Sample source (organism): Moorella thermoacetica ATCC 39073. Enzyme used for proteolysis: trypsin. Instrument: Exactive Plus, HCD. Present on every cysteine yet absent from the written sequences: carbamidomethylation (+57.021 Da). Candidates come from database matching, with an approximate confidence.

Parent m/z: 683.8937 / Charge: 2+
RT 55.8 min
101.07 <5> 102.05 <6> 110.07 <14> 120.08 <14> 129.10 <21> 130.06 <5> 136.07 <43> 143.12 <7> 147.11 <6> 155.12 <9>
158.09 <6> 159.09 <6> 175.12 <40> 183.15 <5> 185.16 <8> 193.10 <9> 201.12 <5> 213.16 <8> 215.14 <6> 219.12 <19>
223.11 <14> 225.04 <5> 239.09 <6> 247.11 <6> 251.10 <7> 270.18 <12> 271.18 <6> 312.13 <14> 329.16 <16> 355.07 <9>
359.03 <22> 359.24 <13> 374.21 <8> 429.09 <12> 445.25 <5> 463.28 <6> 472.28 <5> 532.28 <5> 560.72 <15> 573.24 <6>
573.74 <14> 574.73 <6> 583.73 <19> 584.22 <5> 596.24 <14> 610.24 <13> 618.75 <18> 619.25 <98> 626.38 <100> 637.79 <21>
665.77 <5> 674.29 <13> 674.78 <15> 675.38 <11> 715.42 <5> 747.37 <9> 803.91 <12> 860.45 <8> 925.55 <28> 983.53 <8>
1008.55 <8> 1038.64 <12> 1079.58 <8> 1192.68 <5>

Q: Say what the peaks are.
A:
175.12	y1
359.24	y3
715.42	y6
925.55	y8
463.28	y8(2+)
1038.64	y9
626.38	y11(2+)
329.16	b3
1008.55	b9
1079.58	b10
1192.68	b11
158.09	y1-NH3
271.18	y2-NH3
312.13	b3-NH3
675.38	parent-NH3(2+)

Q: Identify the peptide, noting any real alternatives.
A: DGRLPINLEAIR (prob. 99%)

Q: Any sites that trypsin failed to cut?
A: 1 altogether: after R3.

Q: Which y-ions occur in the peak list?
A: y1, y3, y6, y8, y9 and y11.

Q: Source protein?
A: Cobalamin B12-binding protein (Moth_1447, Q2RII2), residues 106 to 117 (not unique: other genes encoding it, 1).

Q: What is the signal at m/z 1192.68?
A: m/z 1192.68 = b11; the first 11 residues (DGRLPINLEAI), charge 1+.